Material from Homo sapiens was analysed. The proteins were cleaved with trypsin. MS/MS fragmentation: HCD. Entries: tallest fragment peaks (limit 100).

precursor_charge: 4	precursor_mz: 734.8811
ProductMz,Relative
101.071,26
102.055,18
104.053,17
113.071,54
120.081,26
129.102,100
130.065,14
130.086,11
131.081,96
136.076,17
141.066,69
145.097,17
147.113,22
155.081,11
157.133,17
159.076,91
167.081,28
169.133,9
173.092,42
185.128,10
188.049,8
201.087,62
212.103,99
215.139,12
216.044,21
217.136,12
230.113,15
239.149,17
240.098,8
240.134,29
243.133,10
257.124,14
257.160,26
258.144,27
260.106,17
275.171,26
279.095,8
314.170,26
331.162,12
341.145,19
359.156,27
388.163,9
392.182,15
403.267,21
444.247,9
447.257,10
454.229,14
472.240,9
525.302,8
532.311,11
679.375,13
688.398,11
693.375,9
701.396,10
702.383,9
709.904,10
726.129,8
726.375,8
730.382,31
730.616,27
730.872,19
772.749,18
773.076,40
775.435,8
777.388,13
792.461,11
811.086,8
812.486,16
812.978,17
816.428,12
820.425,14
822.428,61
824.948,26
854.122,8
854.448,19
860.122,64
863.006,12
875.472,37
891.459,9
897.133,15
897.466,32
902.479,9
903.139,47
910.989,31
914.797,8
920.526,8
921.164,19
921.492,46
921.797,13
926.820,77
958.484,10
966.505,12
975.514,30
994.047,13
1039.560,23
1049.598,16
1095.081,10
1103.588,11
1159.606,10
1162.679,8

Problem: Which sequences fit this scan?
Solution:
1) GTAELMQQKEATTEQQLKELFEKQK | 0.99

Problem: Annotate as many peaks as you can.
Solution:
| m/z | ion |
|---|---|
| 101.07 | immonium Q |
| 102.06 | immonium E |
| 104.05 | immonium M |
| 120.08 | immonium F |
| 129.10 | y1-H2O |
| 130.09 | y1-NH3 |
| 131.08 | a2 |
| 141.07 | b2-H2O |
| 145.10 | internal TA-CO |
| 147.11 | y1 |
| 155.08 | internal TA-H2O |
| 159.08 | b2 |
| 173.09 | internal TA |
| 201.09 | internal AE |
| 212.10 | b3-H2O |
| 215.14 | internal EL-CO |
| 230.11 | b3 |
| 243.13 | internal EL |
| 257.12 | internal QQ |
| 257.16 | y2-H2O |
| 258.14 | y2-NH3 |
| 260.11 | internal MQ |
| 275.17 | y2 |
| 314.17 | internal AEL |
| 331.16 | a4 |
| 341.15 | b4-H2O |
| 359.16 | b4 |
| 388.16 | internal MQQ |
| 403.27 | y3 |
| 444.25 | a5 |
| 454.23 | b5-H2O |
| 472.24 | b5 |
| 525.30 | y8++ |
| 532.31 | y4 |
| 679.38 | y5 |
| 693.38 | y17+++ |
| 701.40 | y11-NH3++ |
| 709.90 | y11++ |
| 730.38 | p-H2O++++ |
| 775.44 | y6-NH3 |
| 792.46 | y6 |
| 816.43 | y13-NH3++ |
| 822.43 | y20+++ |
| 824.95 | y13++ |
| 860.12 | y21+++ |
| 875.47 | y14++ |
| 902.48 | y15-NH3++ |
| 903.14 | y22+++ |
| 910.99 | y15++ |
| 926.82 | y23+++ |
| 966.51 | y16-H2O++ |
| 975.51 | y16++ |
| 1039.56 | y17++ |
| 1049.60 | y8 |
| 1095.08 | y18-NH3++ |
| 1103.59 | y18++ |
| 1162.68 | y9 |

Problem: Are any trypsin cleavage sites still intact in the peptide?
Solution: Number missed: 3, directly after K9, K18 and K23.